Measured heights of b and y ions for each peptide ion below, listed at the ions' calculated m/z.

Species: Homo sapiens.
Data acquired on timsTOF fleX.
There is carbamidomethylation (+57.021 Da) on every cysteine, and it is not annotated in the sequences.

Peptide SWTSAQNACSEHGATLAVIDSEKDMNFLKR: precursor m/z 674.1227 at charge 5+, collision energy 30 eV
274.119, 0.49 "b2"
375.166, 0.68 "b3"
416.298, 1.00 "y3"
462.198, 0.58 "b4"
526.289, 0.60 "y8++"
563.366, 0.43 "y4"
634.327, 0.59 "y10++"
661.294, 0.62 "b6"
691.840, 0.61 "y11++"
748.382, 0.98 "y12++"
794.826, 0.75 "b15++"
797.917, 0.43 "y13++"
808.450, 0.35 "y6"
923.477, 0.35 "y7"
976.019, 0.25 "y17++"
1006.405, 0.75 "b9"
1051.572, 0.10 "y8"
1093.992, 0.17 "b21++"
1181.097, 0.09 "y21++"
1296.631, 0.81 "y23++"
1382.673, 0.33 "y11"

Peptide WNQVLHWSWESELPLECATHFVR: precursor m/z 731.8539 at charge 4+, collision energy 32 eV
301.130, 0.43 "b2"
421.256, 0.41 "y3"
429.188, 0.53 "b3"
445.719, 0.52 "y7++"
482.743, 0.51 "b7++"
526.259, 0.56 "b8++"
528.257, 0.40 "b4"
558.315, 0.43 "y4"
566.782, 0.61 "y9++"
615.308, 1.00 "y10++"
619.299, 0.48 "b9++"
659.362, 0.14 "y5"
671.850, 0.41 "y11++"
683.820, 0.62 "b10++"
727.336, 0.28 "b11++"
730.399, 0.36 "y6"
736.372, 0.48 "y12++"
778.399, 0.30 "b6"
779.888, 0.85 "y13++"
791.857, 0.50 "b12++"
844.409, 0.33 "y14++"
848.399, 0.51 "b13++"
890.430, 0.06 "y7"
937.449, 0.55 "y15++"
964.479, 0.38 "b7"
980.965, 0.49 "y16++"
1019.473, 0.14 "y8"
1051.511, 0.46 "b8"
1074.004, 0.51 "y17++"
1132.557, 0.22 "y9"
1229.609, 0.18 "y10"
1237.590, 0.20 "b9"
1342.694, 0.13 "y11"

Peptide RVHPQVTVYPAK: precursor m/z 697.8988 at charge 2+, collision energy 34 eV
315.203, 0.67 "y3"
393.236, 0.66 "b3"
917.532, 0.65 "b8"
1002.562, 0.35 "y9"
1080.595, 1.00 "b9"

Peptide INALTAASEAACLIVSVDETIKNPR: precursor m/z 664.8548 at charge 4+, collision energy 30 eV
386.215, 0.58 "y3"
412.255, 0.34 "b4"
513.303, 0.45 "b5"
584.340, 0.61 "b6"
627.394, 0.36 "y5"
629.344, 0.72 "y11++"
655.377, 0.33 "b7"
685.886, 0.75 "y12++"
728.441, 0.30 "y6"
742.409, 1.00 "b8"
742.428, 0.85 "y13++"
822.443, 0.80 "y14++"
857.484, 0.47 "y7"
857.961, 0.74 "y15++"
871.452, 0.50 "b9"
893.480, 0.45 "y16++"
942.489, 0.40 "b10"
972.511, 0.56 "y8"
1013.526, 0.26 "b11"
1158.611, 0.29 "y10"
1173.557, 0.18 "b12"

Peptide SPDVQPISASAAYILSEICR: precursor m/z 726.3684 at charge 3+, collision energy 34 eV
399.187, 0.42 "b4"
527.273, 0.94 "y8++"
577.276, 0.40 "y4"
598.311, 0.54 "y10++"
664.308, 0.63 "y5"
777.392, 0.40 "y6"
777.403, 0.62 "y14++"
890.476, 0.58 "y7"
895.452, 0.41 "b9"
1053.521, 0.51 "b11"
1053.540, 0.23 "y8"
1124.558, 1.00 "b12"